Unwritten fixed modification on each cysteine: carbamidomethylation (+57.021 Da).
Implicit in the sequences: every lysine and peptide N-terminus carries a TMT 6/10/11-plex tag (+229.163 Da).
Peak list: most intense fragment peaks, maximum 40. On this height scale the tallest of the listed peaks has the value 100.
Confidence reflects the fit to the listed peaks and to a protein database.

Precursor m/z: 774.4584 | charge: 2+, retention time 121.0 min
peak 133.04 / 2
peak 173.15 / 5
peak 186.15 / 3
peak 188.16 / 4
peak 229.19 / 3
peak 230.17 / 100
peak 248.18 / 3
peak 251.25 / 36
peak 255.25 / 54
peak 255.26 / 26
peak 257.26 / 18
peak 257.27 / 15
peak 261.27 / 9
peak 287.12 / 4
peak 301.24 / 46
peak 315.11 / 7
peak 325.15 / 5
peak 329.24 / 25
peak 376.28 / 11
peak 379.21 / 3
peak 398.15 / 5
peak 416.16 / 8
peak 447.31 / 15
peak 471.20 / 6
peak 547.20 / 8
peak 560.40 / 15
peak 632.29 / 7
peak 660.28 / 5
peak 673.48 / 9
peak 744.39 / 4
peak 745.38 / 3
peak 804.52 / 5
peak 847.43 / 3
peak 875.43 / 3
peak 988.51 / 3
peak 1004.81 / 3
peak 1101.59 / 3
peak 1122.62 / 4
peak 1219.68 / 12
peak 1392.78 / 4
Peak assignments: 376.28 [y1], 447.31 [y2], 560.40 [y3], 673.48 [y4], 804.52 [y5], 1122.62 [y8], 1219.68 [y9], 329.24 [b1], 744.39 [b5], 875.43 [b6], 988.51 [b7], 301.24 [a1], 847.43 [a6], 315.11 [int PGC], 416.16 [int PGCT], 547.20 [int PGCTM], 660.28 [int PGCTML], 133.04 [immonium C(cam)], 230.17 [tag ion]
Candidate sequences:
#1 VPGCTMLLAK (prob. 0.99)
Formula: C63[13C]8H124N14[15N]2O17S2 | Theoretical neutral mass: 1546.8981 Da | Precursor mass error: +2.7 ppm | Intensity explained: 57% | Bond coverage: 7 of 9 | Organism: Cyprinodon variegatus | Neutral mass: 1546.902 Da

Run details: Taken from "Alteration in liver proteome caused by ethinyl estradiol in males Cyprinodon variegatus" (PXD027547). The sample originates from Cyprinodon variegatus. Experimental condition: run type: fraction series; material: liver; sex: male; TMT mix: 5 ethinyl estradiol 100 ng/L pools and 5 solvent control (DMSO) pools; time: 7 days exposure. The proteins had been digested by trypsin. Analysis was carried out on LTQ Orbitrap Elite.